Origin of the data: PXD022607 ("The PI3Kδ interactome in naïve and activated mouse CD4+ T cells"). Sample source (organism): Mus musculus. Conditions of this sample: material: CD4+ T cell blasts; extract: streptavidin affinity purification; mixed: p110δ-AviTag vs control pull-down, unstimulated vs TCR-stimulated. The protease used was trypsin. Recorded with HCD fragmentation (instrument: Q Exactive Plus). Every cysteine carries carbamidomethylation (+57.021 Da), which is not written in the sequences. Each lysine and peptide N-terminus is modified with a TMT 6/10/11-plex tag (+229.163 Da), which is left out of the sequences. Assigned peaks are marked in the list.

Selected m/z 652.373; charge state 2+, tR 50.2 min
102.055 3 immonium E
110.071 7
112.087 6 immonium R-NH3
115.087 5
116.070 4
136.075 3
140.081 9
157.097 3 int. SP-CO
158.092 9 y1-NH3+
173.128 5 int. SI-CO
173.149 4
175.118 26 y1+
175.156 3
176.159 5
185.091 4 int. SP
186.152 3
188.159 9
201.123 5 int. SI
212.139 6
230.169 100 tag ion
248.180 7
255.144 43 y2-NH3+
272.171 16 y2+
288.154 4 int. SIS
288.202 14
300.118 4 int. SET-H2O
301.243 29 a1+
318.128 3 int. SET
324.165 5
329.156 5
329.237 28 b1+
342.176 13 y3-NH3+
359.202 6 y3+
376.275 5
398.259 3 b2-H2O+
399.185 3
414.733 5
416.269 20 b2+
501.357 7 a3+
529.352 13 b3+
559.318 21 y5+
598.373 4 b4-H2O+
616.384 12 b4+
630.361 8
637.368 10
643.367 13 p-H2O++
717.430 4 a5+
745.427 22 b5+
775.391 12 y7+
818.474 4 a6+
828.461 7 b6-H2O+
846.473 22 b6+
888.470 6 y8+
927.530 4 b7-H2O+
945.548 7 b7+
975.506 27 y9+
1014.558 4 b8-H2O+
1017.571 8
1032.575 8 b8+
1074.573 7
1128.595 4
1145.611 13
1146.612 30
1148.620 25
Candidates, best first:
- VSISETVSPR - 99%
Monoisotopic mass: 1302.7346 Da
Cleavages seen: 9 of 9
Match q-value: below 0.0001
Protein's organism: Mus musculus
Measured neutral mass: 1302.731 Da